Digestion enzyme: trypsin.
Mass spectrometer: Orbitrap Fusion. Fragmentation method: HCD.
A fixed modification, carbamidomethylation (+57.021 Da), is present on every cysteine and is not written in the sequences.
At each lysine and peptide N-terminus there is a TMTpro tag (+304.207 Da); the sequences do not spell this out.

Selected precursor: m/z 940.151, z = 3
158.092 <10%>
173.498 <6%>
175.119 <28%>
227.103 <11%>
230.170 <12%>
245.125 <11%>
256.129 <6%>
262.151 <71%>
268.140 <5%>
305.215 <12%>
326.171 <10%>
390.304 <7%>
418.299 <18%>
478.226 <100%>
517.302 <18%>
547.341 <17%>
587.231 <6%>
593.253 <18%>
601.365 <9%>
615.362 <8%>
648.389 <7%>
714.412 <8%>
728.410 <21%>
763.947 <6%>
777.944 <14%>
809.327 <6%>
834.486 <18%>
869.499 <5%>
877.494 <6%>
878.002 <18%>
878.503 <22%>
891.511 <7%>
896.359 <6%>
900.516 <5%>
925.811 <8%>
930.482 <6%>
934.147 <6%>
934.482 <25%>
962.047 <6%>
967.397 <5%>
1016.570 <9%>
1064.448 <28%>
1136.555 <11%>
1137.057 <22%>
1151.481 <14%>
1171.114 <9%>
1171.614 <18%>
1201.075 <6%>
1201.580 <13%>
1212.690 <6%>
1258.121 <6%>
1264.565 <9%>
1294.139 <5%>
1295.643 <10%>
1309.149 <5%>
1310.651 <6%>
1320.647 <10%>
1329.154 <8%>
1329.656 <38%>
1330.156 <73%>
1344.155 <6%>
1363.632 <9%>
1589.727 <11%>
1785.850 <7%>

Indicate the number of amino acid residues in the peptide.
23 residues long.

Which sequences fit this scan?
LETTQRPVPEVLSPASSEDSESR
Match confidence: confident, 99%

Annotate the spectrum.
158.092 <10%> [y1-NH3]
173.498 <6%> [unknown]
175.119 <28%> [y1]
227.103 <11%> [int PE]
230.170 <12%> [unknown]
245.125 <11%> [y2-NH3]
256.129 <6%> [int SPA]
262.151 <71%> [y2]
268.140 <5%> [unknown]
305.215 <12%> [tag ion]
326.171 <10%> [int VPE]
390.304 <7%> [a1]
418.299 <18%> [b1]
478.226 <100%> [y4]
517.302 <18%> [b6++]
547.341 <17%> [b2]
587.231 <6%> [int PASSED]
593.253 <18%> [y5]
601.365 <9%> [unknown]
615.362 <8%> [b8++]
648.389 <7%> [b3]
714.412 <8%> [unknown]
728.410 <21%> [b10++]
763.947 <6%> [unknown]
777.944 <14%> [b11++]
809.327 <6%> [y7]
834.486 <18%> [b12++]
869.499 <5%> [unknown]
877.494 <6%> [b5]
878.002 <18%> [b13++]
878.503 <22%> [b13++ isotope]
891.511 <7%> [unknown]
896.359 <6%> [y8]
900.516 <5%> [unknown]
925.811 <8%> [unknown]
930.482 <6%> [unknown]
934.147 <6%> [precursor-H2O+++]
934.482 <25%> [precursor-NH3+++]
962.047 <6%> [b15++]
967.397 <5%> [y9]
1016.570 <9%> [b6-NH3]
1064.448 <28%> [y10]
1136.555 <11%> [y21++]
1137.057 <22%> [y21++ isotope]
1151.481 <14%> [y11]
1171.114 <9%> [b19++]
1171.614 <18%> [b19++ isotope]
1201.075 <6%> [y22++]
1201.580 <13%> [y22++ isotope]
1212.690 <6%> [b8-NH3]
1258.121 <6%> [unknown]
1264.565 <9%> [y12]
1294.139 <5%> [unknown]
1295.643 <10%> [unknown]
1309.149 <5%> [unknown]
1310.651 <6%> [unknown]
1320.647 <10%> [unknown]
1329.154 <8%> [unknown]
1329.656 <38%> [unknown]
1330.156 <73%> [unknown]
1344.155 <6%> [unknown]
1363.632 <9%> [y13]
1589.727 <11%> [y15]
1785.850 <7%> [y17]

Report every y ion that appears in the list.
y1, y2, y4, y5, y7, y8, y9, y10, y11, y12, y13, y15, y17, y21 and y22.